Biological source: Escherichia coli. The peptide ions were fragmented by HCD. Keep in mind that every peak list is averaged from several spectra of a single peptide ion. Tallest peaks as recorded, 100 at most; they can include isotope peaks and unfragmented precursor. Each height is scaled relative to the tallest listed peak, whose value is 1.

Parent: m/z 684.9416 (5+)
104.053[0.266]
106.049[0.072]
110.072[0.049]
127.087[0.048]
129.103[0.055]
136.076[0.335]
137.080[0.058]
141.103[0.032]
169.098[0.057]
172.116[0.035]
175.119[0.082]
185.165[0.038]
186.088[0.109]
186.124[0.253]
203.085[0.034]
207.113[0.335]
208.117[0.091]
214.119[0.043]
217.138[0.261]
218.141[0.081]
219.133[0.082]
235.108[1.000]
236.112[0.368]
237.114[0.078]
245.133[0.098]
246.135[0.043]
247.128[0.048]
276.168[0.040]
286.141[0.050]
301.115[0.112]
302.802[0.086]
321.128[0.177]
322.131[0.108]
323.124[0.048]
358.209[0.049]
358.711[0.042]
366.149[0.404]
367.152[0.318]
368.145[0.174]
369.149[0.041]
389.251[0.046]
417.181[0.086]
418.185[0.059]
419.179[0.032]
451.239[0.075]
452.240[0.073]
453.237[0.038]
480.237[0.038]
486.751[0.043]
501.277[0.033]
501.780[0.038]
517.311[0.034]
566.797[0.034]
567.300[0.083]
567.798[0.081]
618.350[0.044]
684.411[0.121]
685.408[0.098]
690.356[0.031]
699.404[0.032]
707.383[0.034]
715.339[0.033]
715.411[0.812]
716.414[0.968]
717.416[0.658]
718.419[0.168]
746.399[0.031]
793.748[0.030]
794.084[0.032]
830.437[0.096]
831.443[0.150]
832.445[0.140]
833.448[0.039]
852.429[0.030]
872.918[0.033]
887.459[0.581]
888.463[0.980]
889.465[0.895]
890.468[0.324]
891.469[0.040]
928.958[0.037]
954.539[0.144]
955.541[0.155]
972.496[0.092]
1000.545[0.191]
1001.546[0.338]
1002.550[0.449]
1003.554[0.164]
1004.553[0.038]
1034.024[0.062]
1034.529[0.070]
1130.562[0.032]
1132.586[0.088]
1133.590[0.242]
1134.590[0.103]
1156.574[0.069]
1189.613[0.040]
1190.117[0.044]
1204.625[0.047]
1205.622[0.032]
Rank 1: NVGDDLN(deam)EGKPTLPLLHAMHHGTPEQAQMIR
ID confidence: 0.85
Competing matches: another sequence or form (0.15)
Formula: C146H234N44O47S2 | Bonds covered: 8 of 30 | From protein: Octaprenyl diphosphate synthase (ispB, P0AD57)
Assignments: 104.053 -> immonium M, 110.072 -> immonium H, 175.119 -> y1+, 186.124 -> a2+, 214.119 -> b2+, 486.751 -> y8++, 746.399 -> y6+, 830.437 -> b16-H2O++, 928.958 -> y16++, 972.496 -> y8+, 1034.024 -> y18++, 1034.529 -> y18++ iso1, 1130.562 -> y10+, 1132.586 -> y20-NH3++, 1189.613 -> y21++, 1190.117 -> y21++ iso1